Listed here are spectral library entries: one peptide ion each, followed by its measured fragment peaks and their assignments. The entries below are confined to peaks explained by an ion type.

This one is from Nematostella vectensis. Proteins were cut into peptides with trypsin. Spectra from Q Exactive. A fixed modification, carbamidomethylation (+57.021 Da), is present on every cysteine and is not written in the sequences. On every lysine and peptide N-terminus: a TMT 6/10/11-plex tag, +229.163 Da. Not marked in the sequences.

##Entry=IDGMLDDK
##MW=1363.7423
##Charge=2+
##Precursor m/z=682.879
1. [104.053, 3] = imm. M
2. [230.169, 100] = whole tag
3. [315.258, 15] = a1
4. [343.253, 15] = b1
5. [359.248, 1] = y1-NH3
6. [376.274, 57] = y1
7. [458.279, 39] = b2
8. [473.291, 2] = y2-H2O
9. [491.301, 28] = y2
10. [515.300, 8] = b3
11. [588.316, 7] = y3-H2O
12. [606.328, 8] = y3
13. [618.346, 8] = a4
14. [646.341, 14] = b4
15. [673.875, 5] = p-H2O++
16. [719.409, 6] = y4
17. [731.429, 2] = a5
18. [759.424, 7] = b5
19. [850.449, 4] = y5
20. [874.451, 21] = b6
21. [907.472, 25] = y6
22. [989.477, 22] = b7
23. [1004.481, 1] = y7-H2O
24. [1022.499, 17] = y7
Assignment confidence: high